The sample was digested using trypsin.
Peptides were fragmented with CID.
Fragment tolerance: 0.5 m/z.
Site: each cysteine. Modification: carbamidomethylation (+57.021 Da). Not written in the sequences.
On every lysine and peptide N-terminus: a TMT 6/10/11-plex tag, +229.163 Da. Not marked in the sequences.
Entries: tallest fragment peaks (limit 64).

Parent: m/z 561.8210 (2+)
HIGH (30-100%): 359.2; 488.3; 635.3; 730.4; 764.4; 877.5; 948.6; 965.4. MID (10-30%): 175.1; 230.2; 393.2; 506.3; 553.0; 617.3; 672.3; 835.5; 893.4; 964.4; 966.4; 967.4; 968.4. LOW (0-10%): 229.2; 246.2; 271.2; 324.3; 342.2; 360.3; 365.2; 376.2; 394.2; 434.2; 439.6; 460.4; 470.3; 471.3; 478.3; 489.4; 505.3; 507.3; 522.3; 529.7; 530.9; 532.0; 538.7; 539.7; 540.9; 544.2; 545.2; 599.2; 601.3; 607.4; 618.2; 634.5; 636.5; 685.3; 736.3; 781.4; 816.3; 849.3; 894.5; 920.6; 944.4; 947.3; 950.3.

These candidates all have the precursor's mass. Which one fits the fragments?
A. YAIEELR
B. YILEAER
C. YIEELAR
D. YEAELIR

YIEELAR, choice C. Number of matched b and y ions: 6 for A, 7 for B, 13 for C and 8 for D.

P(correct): 99%
Annotated peaks: y1 at 175.1, y2 at 246.2, y3-NH3 at 342.2, y3 at 359.2, y3 13C at 360.3, a1 at 365.2, b1 at 393.2, b1 13C at 394.2, y4-H2O at 470.3, a2 at 478.3, y4 at 488.3, y4 13C at 489.4, b2 at 506.3, b2 13C at 507.3, parent-H2O²⁺ at 553.0, a3 at 607.4, y5 at 617.3, y5 13C at 618.2, b3 at 635.3, b3 13C at 636.5, y6 at 730.4, b4 at 764.4, b5 at 877.5, b6 at 948.6